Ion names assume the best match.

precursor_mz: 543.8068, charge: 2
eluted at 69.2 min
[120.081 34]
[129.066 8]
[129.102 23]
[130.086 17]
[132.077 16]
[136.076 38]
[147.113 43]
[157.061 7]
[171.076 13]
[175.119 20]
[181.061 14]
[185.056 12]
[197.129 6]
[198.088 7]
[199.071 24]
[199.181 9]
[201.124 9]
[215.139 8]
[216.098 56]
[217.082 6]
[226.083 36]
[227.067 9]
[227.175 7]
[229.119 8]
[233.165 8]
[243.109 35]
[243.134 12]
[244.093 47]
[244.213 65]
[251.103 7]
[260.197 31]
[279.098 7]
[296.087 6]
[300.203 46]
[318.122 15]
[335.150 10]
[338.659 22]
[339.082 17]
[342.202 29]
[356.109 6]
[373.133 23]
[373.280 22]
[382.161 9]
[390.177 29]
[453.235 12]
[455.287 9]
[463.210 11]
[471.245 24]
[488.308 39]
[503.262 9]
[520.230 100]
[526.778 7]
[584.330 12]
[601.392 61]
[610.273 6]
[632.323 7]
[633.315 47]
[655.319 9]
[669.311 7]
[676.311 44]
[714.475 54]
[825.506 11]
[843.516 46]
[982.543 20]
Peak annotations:
m/z 129.102: y1-18
m/z 130.086: y1-17
m/z 147.113: y1
m/z 216.098: a2
m/z 226.083: b2-18
m/z 227.067: b2-17
m/z 244.093: b2
m/z 260.197: y2
m/z 342.202: IID internal
m/z 356.109: b3-17
m/z 373.133: b3
m/z 373.280: y3
m/z 455.287: IIDI internal
m/z 471.245: EIID internal
m/z 488.308: y4
m/z 601.392: y5
m/z 714.475: y6
m/z 825.506: y7-18
m/z 843.516: y7
Match: NEEIIDILK
Confidence: 0.99
Formula: C48H83N11O17 | Monoisotopic mass: 1085.5968 Da | Share of listed intensity explained: 42% | Bonds covered: 7 of 8 | Order not shown by the fragments: N1-E2

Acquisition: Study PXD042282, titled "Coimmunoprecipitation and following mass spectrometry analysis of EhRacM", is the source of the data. Organism: Entamoeba histolytica HM-1:IMSS. Experimental condition: strain: HM-1:IMSS; material: trophozoites; genotype: empty vector (pEhEx-HA mock); treatment: DSP crosslinking; medium: BIS medium; extract: anti-HA co-immunoprecipitation eluate. The peptides come from proteins digested with trypsin. Instrument for these spectra: Orbitrap Fusion Lumos.